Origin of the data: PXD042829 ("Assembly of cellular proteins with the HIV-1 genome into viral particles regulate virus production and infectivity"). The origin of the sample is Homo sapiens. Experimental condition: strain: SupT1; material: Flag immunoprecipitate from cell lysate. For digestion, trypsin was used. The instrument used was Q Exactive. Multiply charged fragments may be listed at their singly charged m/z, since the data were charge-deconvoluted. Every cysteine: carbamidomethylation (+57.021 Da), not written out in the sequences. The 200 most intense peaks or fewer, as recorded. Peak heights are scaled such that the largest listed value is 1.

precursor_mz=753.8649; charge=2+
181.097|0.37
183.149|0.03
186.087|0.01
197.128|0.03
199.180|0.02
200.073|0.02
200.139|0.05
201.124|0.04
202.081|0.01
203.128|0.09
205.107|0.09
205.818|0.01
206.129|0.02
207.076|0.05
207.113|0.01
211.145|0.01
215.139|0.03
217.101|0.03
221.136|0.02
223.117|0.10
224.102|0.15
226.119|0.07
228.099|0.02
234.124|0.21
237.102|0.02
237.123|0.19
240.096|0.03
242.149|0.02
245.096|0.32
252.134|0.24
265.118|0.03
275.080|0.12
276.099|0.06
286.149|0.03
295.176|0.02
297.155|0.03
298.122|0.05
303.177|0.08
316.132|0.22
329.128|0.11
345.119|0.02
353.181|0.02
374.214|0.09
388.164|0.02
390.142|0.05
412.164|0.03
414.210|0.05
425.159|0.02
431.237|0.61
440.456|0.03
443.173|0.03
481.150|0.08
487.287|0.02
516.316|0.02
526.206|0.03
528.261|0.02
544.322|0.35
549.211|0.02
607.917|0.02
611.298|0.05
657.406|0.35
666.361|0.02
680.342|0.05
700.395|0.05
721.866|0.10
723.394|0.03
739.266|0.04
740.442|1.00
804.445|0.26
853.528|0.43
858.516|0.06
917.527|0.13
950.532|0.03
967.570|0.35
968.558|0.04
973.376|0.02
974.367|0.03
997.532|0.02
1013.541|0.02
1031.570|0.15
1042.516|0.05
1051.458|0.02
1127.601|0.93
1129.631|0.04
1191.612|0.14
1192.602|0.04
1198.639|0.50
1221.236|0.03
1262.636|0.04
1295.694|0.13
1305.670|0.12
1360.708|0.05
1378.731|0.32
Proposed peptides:
  M[Oxidation]PACNIM[Oxidation]LLGAQR, secure, 99%
Monoisotopic mass: 1505.7153 Da; Error: -0.0 ppm; Explained intensity: 71%; Bond coverage: 11 of 12; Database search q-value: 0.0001; Protein match: U4/U6 small nuclear ribonucleoprotein Prp31 (PRPF31, Q8WWY3); Position in protein: 244-256; Taxon: Homo sapiens; Precursor neutral mass: 1505.715 Da
Explained peaks: 181.097 b2-CH4SO, 217.101 a2, 242.149 internal LGA, 245.096 b2, 252.134 b3-CH4SO, 286.149 y2-NH3, 298.122 b3-H2O, 303.177 y2, 316.132 b3, 329.128 internal PAC, 374.214 y3, 388.164 internal CNI, 412.164 b4-CH4SO, 414.210 y4-NH3, 431.237 y4, 443.173 internal PACN, 526.206 b5-CH4SO, 544.322 y5, 657.406 y6, 680.342 y12 2+, 721.866 parent-CH4SO 2+, 740.442 y7-CH4SO, 804.445 y7, 853.528 y8-CH4SO, 917.527 y8, 967.570 y9-CH4SO, 1031.570 y9, 1127.601 y10-CH4SO, 1191.612 y10, 1198.639 y11-CH4SO, 1262.636 y11, 1295.694 y12-CH4SO